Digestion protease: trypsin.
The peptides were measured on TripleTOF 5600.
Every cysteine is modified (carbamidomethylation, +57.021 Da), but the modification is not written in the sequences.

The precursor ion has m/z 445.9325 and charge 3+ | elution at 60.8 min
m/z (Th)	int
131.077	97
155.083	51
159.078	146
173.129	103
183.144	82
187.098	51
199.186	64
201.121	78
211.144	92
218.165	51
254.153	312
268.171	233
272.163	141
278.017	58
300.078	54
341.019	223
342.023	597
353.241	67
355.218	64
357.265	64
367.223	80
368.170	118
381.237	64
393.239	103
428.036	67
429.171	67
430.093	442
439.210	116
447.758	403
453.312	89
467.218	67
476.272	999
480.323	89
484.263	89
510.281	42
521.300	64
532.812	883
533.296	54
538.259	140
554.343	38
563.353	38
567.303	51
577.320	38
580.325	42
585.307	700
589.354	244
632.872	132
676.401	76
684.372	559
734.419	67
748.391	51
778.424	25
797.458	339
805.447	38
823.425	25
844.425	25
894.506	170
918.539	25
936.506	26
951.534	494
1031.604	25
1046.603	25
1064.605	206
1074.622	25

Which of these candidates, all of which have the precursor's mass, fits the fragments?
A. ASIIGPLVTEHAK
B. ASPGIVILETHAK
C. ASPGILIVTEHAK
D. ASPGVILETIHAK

A - ASIIGPLVTEHAK. How many b and y ions does each candidate match? 13 for A, 4 for B, 6 for C and 3 for D.

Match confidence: near certain
Fragment assignments: 476.272 y9²⁺, 532.812 y10²⁺, 585.307 y5, 684.372 y6, 951.534 y9, 447.758 y8²⁺, 797.458 y7, 254.153 b3-H2O, 589.354 y11²⁺, 1064.605 y10, 894.506 y8, 159.078 b2, 272.163 b3, 632.872 y12²⁺, 393.239 y11³⁺, 211.144 int(PL), 484.263 y4, 355.218 y3, 155.083 int(GP), 567.303 y5-H2O, 1046.603 y10-H2O